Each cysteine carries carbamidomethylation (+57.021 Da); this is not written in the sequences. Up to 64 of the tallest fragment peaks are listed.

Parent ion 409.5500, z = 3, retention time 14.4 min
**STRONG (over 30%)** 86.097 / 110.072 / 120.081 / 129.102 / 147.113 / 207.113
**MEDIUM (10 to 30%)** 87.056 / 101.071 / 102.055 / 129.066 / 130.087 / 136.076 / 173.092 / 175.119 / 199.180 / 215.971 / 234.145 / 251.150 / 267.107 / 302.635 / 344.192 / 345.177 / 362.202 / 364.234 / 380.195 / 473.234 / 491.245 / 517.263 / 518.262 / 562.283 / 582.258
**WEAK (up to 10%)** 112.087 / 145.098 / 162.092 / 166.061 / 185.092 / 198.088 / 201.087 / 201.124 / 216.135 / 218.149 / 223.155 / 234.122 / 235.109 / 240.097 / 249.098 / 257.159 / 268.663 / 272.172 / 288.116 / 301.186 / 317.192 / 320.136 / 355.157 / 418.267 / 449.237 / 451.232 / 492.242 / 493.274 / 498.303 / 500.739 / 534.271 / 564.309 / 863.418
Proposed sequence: LLHEATAEQSK - 0.99
Formula: C52H87N15O19 | Calculated monoisotopic mass: 1225.6303 Da | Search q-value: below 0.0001 | Protein match: WD repeat containing protein 11 (EmuJ_000812400, A0A068Y6Y1) | Taxon: Echinococcus multilocularis | Observed mass: 1225.628 Da
Labelled peaks: immonium L/I at 86.097 | immonium Q at 101.071 | immonium E at 102.055 | immonium H at 110.072 | y1-H2O at 129.102 | y1-NH3 at 130.087 | y1 at 147.113 | y3-NH3++ at 173.092 | a2 at 199.180 | internal EA at 201.087 | y2-H2O at 216.135 | internal LH-CO at 223.155 | y2 at 234.145 | internal HE-H2O at 249.098 | internal LH at 251.150 | internal HE at 267.107 | y3-H2O at 344.192 | y3-NH3 at 345.177 | y3 at 362.202 | b3 at 364.234 | internal LHE at 380.195 | internal LHEA at 451.232 | y4-H2O at 473.234 | y4 at 491.245 | b4 at 493.274 | y9++ at 500.739 | y5 at 562.283 | b5 at 564.309 | y8 at 863.418

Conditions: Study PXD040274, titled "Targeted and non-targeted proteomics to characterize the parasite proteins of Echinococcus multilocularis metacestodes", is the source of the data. The sample material stems from Echinococcus multilocularis. The proteins underwent trypsin digestion. Acquired with HCD fragmentation.